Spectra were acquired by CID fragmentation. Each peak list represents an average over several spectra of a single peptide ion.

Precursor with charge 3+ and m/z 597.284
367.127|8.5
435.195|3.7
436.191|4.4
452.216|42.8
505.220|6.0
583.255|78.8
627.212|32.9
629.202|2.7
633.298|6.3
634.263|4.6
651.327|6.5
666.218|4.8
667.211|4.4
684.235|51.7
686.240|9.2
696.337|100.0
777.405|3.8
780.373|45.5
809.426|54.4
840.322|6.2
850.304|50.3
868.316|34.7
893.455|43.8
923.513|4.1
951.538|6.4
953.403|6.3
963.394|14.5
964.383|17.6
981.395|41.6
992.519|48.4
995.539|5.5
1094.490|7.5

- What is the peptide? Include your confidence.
  HDNMEGPSIILMGGYR [near certain, 99%]

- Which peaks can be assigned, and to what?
  b3 = 367.127, y4-NH3 = 435.195, y4 = 452.216, y5 = 583.255, b5 = 627.212, b6-H2O = 666.218, b6-NH3 = 667.211, b6 = 684.235, y6 = 696.337, y7 = 809.426, a8 = 840.322, b8-H2O = 850.304, b8 = 868.316, a9 = 953.403, b9-H2O = 963.394, b9-NH3 = 964.383, b9 = 981.395, y9-NH3 = 992.519, b10 = 1094.490

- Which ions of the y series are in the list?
  y4, y5, y6 and y7.

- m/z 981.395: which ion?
  mz=981.395; ion=b9; description=the first 9 residues (HDNMEGPSI), charge 1+